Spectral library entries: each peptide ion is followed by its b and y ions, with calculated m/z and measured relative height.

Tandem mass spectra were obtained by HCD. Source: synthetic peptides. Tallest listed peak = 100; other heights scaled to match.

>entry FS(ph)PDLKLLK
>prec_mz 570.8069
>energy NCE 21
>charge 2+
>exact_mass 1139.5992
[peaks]
m/z=147.1128, h=20.0, ann=y1;
m/z=260.1969, h=7.0, ann=y2;
m/z=315.0740, h=75.0, ann=b2;
m/z=373.2809, h=9.0, ann=y3;
m/z=413.7735, h=39.0, ann=y7²⁺;
m/z=497.2726, h=15.0, ann=y8²⁺;
m/z=501.3759, h=10.0, ann=y4;
m/z=527.1537, h=10.0, ann=b4;
m/z=614.4600, h=10.0, ann=y5;
m/z=640.2378, h=5.0, ann=b5;
m/z=729.4869, h=3.0, ann=y6;
m/z=826.5397, h=100.0, ann=y7;
m/z=881.4169, h=5.0, ann=b7;
m/z=994.5009, h=13.0, ann=b8

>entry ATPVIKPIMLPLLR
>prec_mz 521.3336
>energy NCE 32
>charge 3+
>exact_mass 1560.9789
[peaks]
m/z=173.0921, h=18.0, ann=b2;
m/z=175.1190, h=4.0, ann=y1;
m/z=249.6736, h=32.0, ann=y4²⁺;
m/z=288.2030, h=3.0, ann=y2;
m/z=306.2156, h=4.0, ann=y5²⁺;
m/z=401.2871, h=7.0, ann=y3;
m/z=476.8043, h=9.0, ann=y8²⁺;
m/z=498.3398, h=100.0, ann=y4;
m/z=540.8517, h=10.0, ann=y9²⁺;
m/z=597.3937, h=4.0, ann=y10²⁺;
m/z=611.4239, h=14.0, ann=y5;
m/z=646.9280, h=4.0, ann=y11²⁺;
m/z=695.4543, h=30.0, ann=y12²⁺;
m/z=742.4644, h=11.0, ann=y6;
m/z=855.5485, h=2.0, ann=y7;
m/z=952.6012, h=41.0, ann=y8;
m/z=1080.6962, h=4.0, ann=y9;
m/z=1193.7803, h=2.0, ann=y10

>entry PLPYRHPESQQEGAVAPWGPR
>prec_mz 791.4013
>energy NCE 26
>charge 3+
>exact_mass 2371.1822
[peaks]
m/z=175.1190, h=4.0, ann=y1;
m/z=211.1441, h=20.0, ann=b2;
m/z=272.1717, h=3.0, ann=y2;
m/z=306.6663, h=5.0, ann=y5²⁺;
m/z=495.7614, h=6.0, ann=b8²⁺;
m/z=603.3067, h=2.0, ann=b10²⁺;
m/z=612.3253, h=16.0, ann=y5;
m/z=667.3360, h=8.0, ann=b11²⁺;
m/z=683.3624, h=11.0, ann=y6;
m/z=731.8573, h=14.0, ann=b12²⁺;
m/z=760.3680, h=5.0, ann=b13²⁺;
m/z=764.4202, h=7.0, ann=b6;
m/z=782.4308, h=11.0, ann=y7;
m/z=795.8866, h=13.0, ann=b14²⁺;
m/z=804.8919, h=16.0, ann=y15²⁺;
m/z=845.4208, h=8.0, ann=b15²⁺;
m/z=853.4679, h=5.0, ann=y8;
m/z=880.9394, h=7.0, ann=b16²⁺;
m/z=910.4894, h=21.0, ann=y9;
m/z=951.4719, h=2.0, ann=y17²⁺;
m/z=1033.0035, h=4.0, ann=y18²⁺;
m/z=1039.5320, h=9.0, ann=y10;
m/z=1081.5299, h=100.0, ann=y19²⁺;
m/z=1138.0720, h=5.0, ann=y20²⁺;
m/z=1167.5906, h=6.0, ann=y11;
m/z=1382.6812, h=3.0, ann=y13

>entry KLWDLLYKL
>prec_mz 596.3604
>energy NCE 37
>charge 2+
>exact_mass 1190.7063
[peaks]
m/z=132.1019, h=11.8, ann=y1;
m/z=242.1863, h=29.4, ann=b2;
m/z=260.1969, h=100.0, ann=y2;
m/z=423.2602, h=35.3, ann=y3;
m/z=428.2656, h=17.6, ann=b3;
m/z=536.3442, h=11.8, ann=y4;
m/z=543.2925, h=35.3, ann=b4;
m/z=649.4283, h=11.8, ann=y5;
m/z=656.3766, h=41.2, ann=b5;
m/z=764.4553, h=11.8, ann=y6;
m/z=769.4607, h=35.3, ann=b6;
m/z=932.5240, h=23.5, ann=b7;
m/z=950.5346, h=29.4, ann=y7;
m/z=1063.6187, h=5.9, ann=y8

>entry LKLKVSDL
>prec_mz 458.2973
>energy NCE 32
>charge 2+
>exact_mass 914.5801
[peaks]
m/z=132.1019, h=32.0, ann=y1;
m/z=242.1863, h=62.0, ann=b2;
m/z=247.1288, h=20.0, ann=y2;
m/z=281.1658, h=2.0, ann=y5²⁺;
m/z=334.1609, h=8.0, ann=y3;
m/z=355.2704, h=9.0, ann=b3;
m/z=392.7500, h=13.0, ann=b7²⁺;
m/z=401.7553, h=41.0, ann=y7²⁺;
m/z=433.2293, h=12.0, ann=y4;
m/z=483.3653, h=4.0, ann=b4;
m/z=561.3243, h=42.0, ann=y5;
m/z=582.4337, h=5.0, ann=b5;
m/z=669.4658, h=4.0, ann=b6;
m/z=674.4083, h=100.0, ann=y6;
m/z=784.4927, h=14.0, ann=b7;
m/z=802.5033, h=36.0, ann=y7

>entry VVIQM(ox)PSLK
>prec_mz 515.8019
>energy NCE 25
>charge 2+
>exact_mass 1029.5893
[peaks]
m/z=147.1128, h=2.0, ann=y1;
m/z=199.1441, h=51.0, ann=b2;
m/z=312.2282, h=6.0, ann=b3;
m/z=360.1915, h=4.0, ann=y6²⁺;
m/z=416.7335, h=56.0, ann=y7²⁺;
m/z=440.2867, h=1.0, ann=b4;
m/z=444.2816, h=11.0, ann=y4;
m/z=466.2677, h=10.0, ann=y8²⁺;
m/z=587.3221, h=3.0, ann=b5;
m/z=591.3171, h=16.0, ann=y5;
m/z=719.3756, h=33.0, ann=y6;
m/z=832.4597, h=100.0, ann=y7;
m/z=931.5281, h=9.0, ann=y8